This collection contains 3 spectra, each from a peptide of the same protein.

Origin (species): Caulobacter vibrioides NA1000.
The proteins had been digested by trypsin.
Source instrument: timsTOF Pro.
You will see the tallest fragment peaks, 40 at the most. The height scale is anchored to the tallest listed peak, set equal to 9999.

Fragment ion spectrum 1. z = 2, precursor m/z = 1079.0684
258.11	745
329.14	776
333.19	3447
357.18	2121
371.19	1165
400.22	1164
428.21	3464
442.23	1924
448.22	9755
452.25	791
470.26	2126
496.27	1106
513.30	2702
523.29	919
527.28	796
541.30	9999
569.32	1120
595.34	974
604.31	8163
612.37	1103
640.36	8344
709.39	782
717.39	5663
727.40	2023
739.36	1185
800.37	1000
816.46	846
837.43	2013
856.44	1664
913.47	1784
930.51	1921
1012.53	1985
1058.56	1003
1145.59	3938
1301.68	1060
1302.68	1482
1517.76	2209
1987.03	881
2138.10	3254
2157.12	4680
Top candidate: AVADALVSQ(+0.98)GVSQNVLGVDWK
Estimated probability: 0.98
Also possible: none found
Peak identities:
258.11	ADA internal
333.19	y2
357.18	b4
371.19	ADAL internal
400.22	a5
428.21	b5
448.22	y3
513.30	a6
523.29	b6-H2O
541.30	b6
604.31	y5
612.37	a7
640.36	b7
709.39	b8-H2O
717.39	y6
727.40	b8
816.46	y7
856.44	b9
913.47	b10
930.51	y8
1012.53	b11
1058.56	y9
1145.59	y10
1301.68	y12
1302.68	y12 13C
1517.76	y14
2157.12	p

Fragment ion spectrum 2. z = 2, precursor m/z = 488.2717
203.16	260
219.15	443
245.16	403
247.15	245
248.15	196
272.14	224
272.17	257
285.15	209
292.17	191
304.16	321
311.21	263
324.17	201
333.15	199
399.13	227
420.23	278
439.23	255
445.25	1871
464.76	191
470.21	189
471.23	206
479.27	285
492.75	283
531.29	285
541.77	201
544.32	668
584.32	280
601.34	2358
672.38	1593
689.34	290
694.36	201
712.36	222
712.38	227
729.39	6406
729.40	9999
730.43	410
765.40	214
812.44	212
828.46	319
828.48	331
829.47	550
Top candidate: FVGAGVGVNR
Estimated probability: 0.99
Also possible: none found
Peak identities:
219.15	a2
247.15	b2
272.14	y2-NH3
285.15	VGAG internal
304.16	b3
445.25	y4
479.27	p-H2O^2
531.29	b6
544.32	y5
584.32	y6-NH3
601.34	y6
672.38	y7
712.38	y8-NH3
729.40	y8
828.46	y9

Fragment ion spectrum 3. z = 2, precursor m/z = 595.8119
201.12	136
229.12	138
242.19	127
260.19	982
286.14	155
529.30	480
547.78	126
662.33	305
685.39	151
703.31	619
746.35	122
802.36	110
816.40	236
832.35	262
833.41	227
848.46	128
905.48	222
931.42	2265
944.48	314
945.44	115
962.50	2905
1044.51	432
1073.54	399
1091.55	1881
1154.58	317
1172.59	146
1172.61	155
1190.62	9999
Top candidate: VEGGYRPGDLK
Estimated probability: 0.99
Also possible: none found
Peak identities:
201.12	a2
229.12	b2
242.19	y2-H2O
260.19	y2
286.14	b3
529.30	y5
662.33	b6
685.39	y6
816.40	b8
848.46	y7
905.48	y8
931.42	b9
944.48	y9-H2O
962.50	y9
1044.51	b10
1073.54	y10-H2O
1091.55	y10
1190.62	p

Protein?
Outer membrane protein (CCNA_03609, A0A0H3CCM9).

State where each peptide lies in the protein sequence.
VEGGYRPGDLK (83-93), FVGAGVGVNR (150-159), AVADALVSQGVSQNVLGVDWK (354-374).

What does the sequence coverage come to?
10% (42 of 401 residues).